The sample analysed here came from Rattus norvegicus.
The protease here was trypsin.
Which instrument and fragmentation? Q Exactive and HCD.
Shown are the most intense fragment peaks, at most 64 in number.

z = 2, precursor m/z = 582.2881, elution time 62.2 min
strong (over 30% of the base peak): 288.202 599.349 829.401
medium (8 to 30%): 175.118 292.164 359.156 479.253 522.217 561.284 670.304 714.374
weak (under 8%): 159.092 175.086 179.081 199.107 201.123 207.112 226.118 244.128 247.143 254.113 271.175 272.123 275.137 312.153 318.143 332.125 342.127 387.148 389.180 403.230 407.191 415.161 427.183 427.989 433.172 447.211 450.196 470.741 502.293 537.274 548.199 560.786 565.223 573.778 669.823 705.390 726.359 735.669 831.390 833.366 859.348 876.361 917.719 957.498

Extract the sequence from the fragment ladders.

The neutral mass of the precursor (m/z 582.2881, 2+) is 1162.562 Da.

The y ions, taken from the C-terminus, build up from water plus a proton (19.018):
y1 175.118: +156.100 = R
y2 288.202: +113.084 = L/I
y3 403.230: +115.028 = D
y4 502.293: +99.063 = V
y5 599.349: +97.056 = P
y6 714.374: +115.025 = D
y7 829.401: +115.027 = D
y8 957.498: +128.097 = K
Whole peptide (MH+) minus the last y ion: 206.07 = Y with the terminal +43.01

The b series is read from the N-terminus and starts from a proton (1.007):
b ion 450.196: +449.189 = residues left unassigned
b ion 565.223: +115.027 = D
b ion 876.361: +311.138 = residues left unassigned
Last b -> MH+ - H2O (whole peptide): 269.20 = a gap (could be L/I + R, in either order)

[Carbamyl]-YKDDPVDLR is the matched peptide, and its calculated mass is 1162.562 Da. The ladders do not distinguish L from I.

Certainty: highly likely
Annotated peaks:
| m/z | ion |
|---|---|
| 599.349 | y5+ |
| 288.202 | y2+ |
| 829.401 | y7+ |
| 714.374 | y6+ |
| 175.118 | y1+ |
| 479.253 | y8++ |
| 359.156 | internal KDD |
| 179.081 | a1+ |
| 318.143 | b2-NH3+ |
| 957.498 | y8+ |
| 312.153 | internal DPV |
| 271.175 | y2-NH3+ |
| 573.778 | parent-NH3++ |
| 548.199 | b4-NH3+ |
| 403.230 | y3+ |
| 433.172 | b3-NH3+ |
| 859.348 | b7-NH3+ |
| 565.223 | b4+ |
| 470.741 | y8-NH3++ |
| 244.128 | internal KD |
| 427.183 | internal DDPV |
| 450.196 | b3+ |
| 502.293 | y4+ |
| 876.361 | b7+ |